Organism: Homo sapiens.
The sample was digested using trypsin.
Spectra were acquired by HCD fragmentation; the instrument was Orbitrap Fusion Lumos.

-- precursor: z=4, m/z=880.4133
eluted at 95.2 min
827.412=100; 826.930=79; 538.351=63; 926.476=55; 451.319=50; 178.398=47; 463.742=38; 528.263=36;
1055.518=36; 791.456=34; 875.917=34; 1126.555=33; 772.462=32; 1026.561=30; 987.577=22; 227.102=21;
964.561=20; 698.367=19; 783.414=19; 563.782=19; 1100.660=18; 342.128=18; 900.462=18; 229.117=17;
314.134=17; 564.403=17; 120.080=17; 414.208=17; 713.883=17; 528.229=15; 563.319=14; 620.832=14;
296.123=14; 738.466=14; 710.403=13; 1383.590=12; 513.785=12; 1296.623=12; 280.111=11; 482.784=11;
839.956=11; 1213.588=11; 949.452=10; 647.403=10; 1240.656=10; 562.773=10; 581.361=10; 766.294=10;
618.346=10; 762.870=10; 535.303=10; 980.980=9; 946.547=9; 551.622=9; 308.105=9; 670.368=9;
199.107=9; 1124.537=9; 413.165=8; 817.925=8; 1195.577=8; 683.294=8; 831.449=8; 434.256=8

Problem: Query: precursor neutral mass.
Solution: 3517.624 Da, the result of (m/z minus 1.00728) times 4.

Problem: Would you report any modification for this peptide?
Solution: Yes; a TMTpro tag on the N-terminus, carbamidomethylation on C11, phosphorylation on S22 and a TMTpro tag on K26.

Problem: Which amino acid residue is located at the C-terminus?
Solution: K, lysine.

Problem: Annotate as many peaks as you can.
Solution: y1 +K[+304.2071] = 451.319; y2 +S = 538.351; y4 +PH = 772.462; y8 = 1124.537; y8(2+) = 562.773; y12(2+) = 762.870; y14(2+) +PE = 875.917; y15(2+) +F = 949.452; b1 +[+304.2071]-E = 434.256; b2 +T = 535.303; b3 +Y = 698.367; b4 +E = 827.412; b5 +V = 926.476; b6 +E = 1055.518; b7 +A = 1126.555; b8 +S = 1213.588; y8-H3PO4 = 1026.561; y8-H3PO4(2+) = 513.785; y9-H3PO4(2+) = 563.319; y10-H3PO4 = 1240.656; y10-H3PO4(2+) = 620.832; y12-H3PO4(2+) = 713.883; y14-H3PO4(2+) = 826.930; y15-H3PO4(2+) = 900.462; b8-H2O = 1195.577; b9-H2O = 1296.623; a3 = 670.368; int PE-CO = 199.107; int PE = 227.102; int EV = 229.117; int FC[+57.0215]-CO = 280.111; int PES-H2O = 296.123; int FC[+57.0215] = 308.105; int PES = 314.134; int PESVD = 528.229; immonium F = 120.080

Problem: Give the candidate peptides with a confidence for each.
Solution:
#1 [+304.2071]-ETYEVEASTFC[+57.0215]FPESVDVGGAS[+79.9663]PHSK[+304.2071] [almost certain, 99%]